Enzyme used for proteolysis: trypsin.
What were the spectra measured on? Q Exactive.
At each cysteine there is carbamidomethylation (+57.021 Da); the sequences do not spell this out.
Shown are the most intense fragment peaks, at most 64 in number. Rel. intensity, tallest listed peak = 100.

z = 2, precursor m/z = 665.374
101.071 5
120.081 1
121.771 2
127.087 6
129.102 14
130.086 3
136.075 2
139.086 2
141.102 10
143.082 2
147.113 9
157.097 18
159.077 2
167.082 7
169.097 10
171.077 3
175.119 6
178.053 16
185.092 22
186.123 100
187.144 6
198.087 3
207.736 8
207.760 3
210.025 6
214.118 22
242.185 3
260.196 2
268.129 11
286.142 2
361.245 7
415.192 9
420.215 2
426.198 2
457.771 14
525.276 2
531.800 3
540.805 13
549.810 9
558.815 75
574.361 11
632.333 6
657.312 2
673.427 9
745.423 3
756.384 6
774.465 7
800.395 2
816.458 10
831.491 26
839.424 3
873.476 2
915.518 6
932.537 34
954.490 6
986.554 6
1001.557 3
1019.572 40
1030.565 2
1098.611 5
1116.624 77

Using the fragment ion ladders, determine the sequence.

In neutral form, the 2+ precursor at m/z 665.374 has a mass of 1328.733 Da.

y ions: C-terminus first, starting mass water plus a proton (19.018):
y1 147.113: +128.095 = K
y2 260.196: +113.083 = L/I
y3 361.245: +101.049 = T
y5 574.361: +213.116 = a mass that would fit G + R, or N + V
y6 673.427: +99.066 = V
y7 774.465: +101.038 = T
y8 831.491: +57.026 = G
y9 932.537: +101.046 = T
y10 1019.572: +87.035 = S
y11 1116.624: +97.052 = P
From: last y ion; to: whole peptide (MH+); difference: 213.12 = a mass that would fit G + R, or N + V

Here is the b series, read from the N-terminus and starting from a proton (1.007):
b2 214.118: +213.111 = a mass that would fit G + R, or N + V
b ion 657.312: +443.194 = residues left unassigned
b ion 756.384: +99.072 = V

What the steps support is [213.111 Da]PSTGTV[213.116 Da]TLK; they leave the rest open. Any L could be I.

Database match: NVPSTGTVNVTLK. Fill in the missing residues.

The gap of 213.111 is NV, calculated 213.111.
The gap of 213.116 is NV, calculated 213.111.
The whole peptide comes to 1328.730 Da, against 1328.733 measured.

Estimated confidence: secure
Annotation: 129.102 y1-H2O | 130.086 y1-NH3 | 147.113 y1 | 157.097 int PS-CO | 159.077 int TG | 167.082 int PS-H2O | 185.092 int PS | 186.123 a2 | 214.118 b2 | 242.185 y2-H2O | 260.196 y2 | 268.129 int PST-H2O | 286.142 int PST | 361.245 y3 | 457.771 y9-H2O++ | 549.810 y11-H2O++ | 558.815 y11++ | 574.361 y5 | 657.312 b7 | 673.427 y6 | 756.384 b8 | 774.465 y7 | 831.491 y8 | 915.518 y9-NH3 | 932.537 y9 | 1001.557 y10-H2O | 1019.572 y10 | 1098.611 y11-H2O | 1116.624 y11